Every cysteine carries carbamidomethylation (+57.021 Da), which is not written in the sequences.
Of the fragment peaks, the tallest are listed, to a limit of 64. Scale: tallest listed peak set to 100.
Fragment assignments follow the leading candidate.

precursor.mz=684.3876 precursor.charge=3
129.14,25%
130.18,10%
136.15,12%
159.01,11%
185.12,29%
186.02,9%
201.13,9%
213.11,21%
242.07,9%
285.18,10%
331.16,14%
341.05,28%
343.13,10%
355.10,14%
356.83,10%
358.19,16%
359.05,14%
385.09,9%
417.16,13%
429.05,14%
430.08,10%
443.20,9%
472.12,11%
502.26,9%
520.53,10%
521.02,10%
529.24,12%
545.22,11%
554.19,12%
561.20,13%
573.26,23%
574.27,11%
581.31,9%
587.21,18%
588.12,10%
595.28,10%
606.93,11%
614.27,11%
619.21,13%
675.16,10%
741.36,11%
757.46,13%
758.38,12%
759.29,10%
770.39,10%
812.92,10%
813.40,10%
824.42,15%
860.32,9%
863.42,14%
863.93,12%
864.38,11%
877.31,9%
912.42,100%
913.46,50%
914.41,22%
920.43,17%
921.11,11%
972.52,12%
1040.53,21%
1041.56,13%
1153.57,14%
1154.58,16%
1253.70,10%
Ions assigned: y4 = 502.26; y8 = 912.42; y9 = 1040.53; y9²⁺ = 521.02; y10 = 1153.57; y14²⁺ = 813.40; y15²⁺ = 863.42; y16²⁺ = 920.43; b2 = 213.11; b11²⁺ = 619.21; y6-NH3 = 741.36; a2 = 185.12; y8 13C = 913.46; y9 13C = 1041.56
Possible identities:
#1 VLLTDEQVLKPGQQDLVR (confidence 0.99)
PTMs: none | Molecular formula: C90H155N25O29 | Monoisotopic mass: 2050.1423 Da | Explained intensity: 35% | Bond coverage: 8 of 17 | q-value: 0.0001 | Taxon: Trichodesmium erythraeum | Order taken from the database: V1-L2, D5-V8, G12-Q14, D15-R18

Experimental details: The biological material was derived from Trichodesmium erythraeum IMS101. Conditions of this sample: strain: IMS101. Cleaved with trypsin. The instrument in this experiment was Orbitrap Fusion. Fragment masses are of low resolution, good to about 0.5 m/z.